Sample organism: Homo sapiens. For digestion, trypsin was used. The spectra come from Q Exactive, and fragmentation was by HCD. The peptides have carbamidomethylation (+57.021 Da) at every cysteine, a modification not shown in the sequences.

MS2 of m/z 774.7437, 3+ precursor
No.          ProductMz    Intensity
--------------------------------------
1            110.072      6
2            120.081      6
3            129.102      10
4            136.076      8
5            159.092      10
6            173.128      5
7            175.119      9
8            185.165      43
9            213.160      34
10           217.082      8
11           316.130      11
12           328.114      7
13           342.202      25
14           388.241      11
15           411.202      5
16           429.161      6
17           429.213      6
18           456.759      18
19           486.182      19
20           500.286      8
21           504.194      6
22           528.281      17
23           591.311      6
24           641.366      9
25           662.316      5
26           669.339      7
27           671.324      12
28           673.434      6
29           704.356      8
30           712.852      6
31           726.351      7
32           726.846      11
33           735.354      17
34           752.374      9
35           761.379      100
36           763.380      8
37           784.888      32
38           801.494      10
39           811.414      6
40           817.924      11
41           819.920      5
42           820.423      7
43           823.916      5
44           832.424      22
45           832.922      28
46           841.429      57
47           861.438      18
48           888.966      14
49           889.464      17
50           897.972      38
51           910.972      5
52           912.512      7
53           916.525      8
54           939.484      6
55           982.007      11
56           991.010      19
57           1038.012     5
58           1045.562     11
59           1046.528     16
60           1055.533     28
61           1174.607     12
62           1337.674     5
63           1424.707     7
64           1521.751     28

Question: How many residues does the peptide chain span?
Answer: It contains 20 residues.

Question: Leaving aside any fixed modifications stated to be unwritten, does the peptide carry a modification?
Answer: None.

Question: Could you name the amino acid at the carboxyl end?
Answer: That is arginine (R).

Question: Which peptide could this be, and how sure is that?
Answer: LVEWIIVQCGPDVGRPDRGR
Estimated confidence: very high, 99%

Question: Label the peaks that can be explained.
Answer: 159.092: imm(W), 175.119: y1, 185.165: a2, 213.160: b2, 316.130: int(EW), 342.202: b3, 388.241: y3, 411.202: int(EWI-H2O), 429.213: int(EWI), 456.759: y8 2+, 500.286: a4, 528.281: b4, 591.311: y11 2+, 641.366: b5, 662.316: y12-H2O 2+, 671.324: y12 2+, 726.351: y13-H2O 2+, 726.846: y13-NH3 2+, 735.354: y13 2+, 784.888: y14 2+, 832.424: y15-H2O 2+, 832.922: y15-NH3 2+, 841.429: y15 2+, 888.966: y16-H2O 2+, 889.464: y16-NH3 2+, 897.972: y16 2+, 912.512: y8, 982.007: y17-H2O 2+, 991.010: y17 2+, 1046.528: y18-H2O 2+, 1055.533: y18 2+

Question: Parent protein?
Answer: Transgelin (TAGLN, Q01995), residues 30 to 49.

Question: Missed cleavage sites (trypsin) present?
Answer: Missed cleavages: 1; C-terminal to R18.

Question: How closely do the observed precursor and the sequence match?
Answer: The calculated value is m/z 774.7427, and the resulting error is +1.3 ppm.

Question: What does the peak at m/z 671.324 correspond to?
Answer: The m/z 671.324 peak is y12 2+, meaning the last 12 residues (CGPDVGRPDRGR), charge 2+.